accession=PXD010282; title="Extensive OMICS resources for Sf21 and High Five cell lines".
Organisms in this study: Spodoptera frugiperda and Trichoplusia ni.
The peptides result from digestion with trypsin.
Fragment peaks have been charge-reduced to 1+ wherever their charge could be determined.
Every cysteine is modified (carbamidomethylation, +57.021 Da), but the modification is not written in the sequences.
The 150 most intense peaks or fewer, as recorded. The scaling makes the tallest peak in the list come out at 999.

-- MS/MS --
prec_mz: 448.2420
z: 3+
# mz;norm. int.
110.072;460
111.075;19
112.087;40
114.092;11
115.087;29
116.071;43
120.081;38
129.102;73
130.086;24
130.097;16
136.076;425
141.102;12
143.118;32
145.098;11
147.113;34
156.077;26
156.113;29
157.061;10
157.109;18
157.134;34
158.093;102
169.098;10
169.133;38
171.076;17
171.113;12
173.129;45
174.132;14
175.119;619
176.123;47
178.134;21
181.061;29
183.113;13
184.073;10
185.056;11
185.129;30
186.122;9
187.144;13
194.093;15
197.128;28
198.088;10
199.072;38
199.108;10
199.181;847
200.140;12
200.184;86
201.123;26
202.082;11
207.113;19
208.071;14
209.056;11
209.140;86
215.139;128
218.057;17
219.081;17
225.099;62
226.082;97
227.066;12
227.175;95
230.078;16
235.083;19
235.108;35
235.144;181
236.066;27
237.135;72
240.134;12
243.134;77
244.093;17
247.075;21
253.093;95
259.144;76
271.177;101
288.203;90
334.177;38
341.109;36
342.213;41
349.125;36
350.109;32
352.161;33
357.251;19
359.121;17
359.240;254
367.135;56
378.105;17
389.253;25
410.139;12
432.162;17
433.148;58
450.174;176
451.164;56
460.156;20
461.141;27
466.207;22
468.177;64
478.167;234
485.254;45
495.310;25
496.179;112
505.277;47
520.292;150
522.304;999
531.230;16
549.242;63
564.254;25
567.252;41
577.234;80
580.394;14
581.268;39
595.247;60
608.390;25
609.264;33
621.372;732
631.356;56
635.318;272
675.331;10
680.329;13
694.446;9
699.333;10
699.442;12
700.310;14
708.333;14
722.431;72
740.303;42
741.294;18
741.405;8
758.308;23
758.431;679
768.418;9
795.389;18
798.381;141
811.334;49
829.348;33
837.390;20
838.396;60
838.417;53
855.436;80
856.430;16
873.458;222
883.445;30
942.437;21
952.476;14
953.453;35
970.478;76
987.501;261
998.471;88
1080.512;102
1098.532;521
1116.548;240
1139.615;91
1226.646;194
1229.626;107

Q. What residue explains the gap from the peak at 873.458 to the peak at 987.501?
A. Between the peaks lies a gap of 114.043, matching asparagine (N), for which the residue mass is 114.043.

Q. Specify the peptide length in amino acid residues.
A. 11 amino acid residues.

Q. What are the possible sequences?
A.
1. LIENDHVYAIR 99%

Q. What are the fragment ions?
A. 522.304 y4, 199.181 a2, 621.372 y5, 758.431 y6, 175.119 y1, 1098.532 y9-H2O, 110.072 H immonium, 136.076 Y immonium, 987.501 y8, 359.240 y3, 1116.548 y9, 873.458 y7, 215.139 IE-CO internal, 496.179 ENDH internal, 1229.626 y10, 158.093 y1-NH3, 271.177 y2-NH3, 226.082 EN-H2O internal, 227.175 b2, 253.093 DH internal, 288.203 y2, 209.140 HV-CO internal, 200.184 a2+i, 243.134 IE internal, 970.478 y8-NH3, 237.135 HV internal, 225.099 DH-CO internal, 367.135 NDH internal, 176.123 y1+i, 505.277 y4-NH3, 485.254 y8-H2O^2, 342.213 y3-NH3, 112.087 R-NH3 immonium, 334.177 VYA internal, 341.109 END-H2O internal, 235.108 YA internal, 157.134 AI-CO internal, 352.161 DHV internal, 185.129 AI internal, 466.207 NDHV internal, 111.075 H immonium+i, 207.113 YA-CO internal, 157.109 y1-H2O, 359.121 END internal, 244.093 EN internal, 230.078 ND internal, 202.082 ND-CO internal, 741.405 y6-NH3

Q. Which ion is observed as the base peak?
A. m/z 522.304 is due to y4, that is, the last 4 residues (YAIR), charge 1+.

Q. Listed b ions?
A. b2.

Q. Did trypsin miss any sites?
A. Missed cleavages: none.

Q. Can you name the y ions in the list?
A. y1, y2, y3, y4, y5, y6, y7, y8, y9 and y10.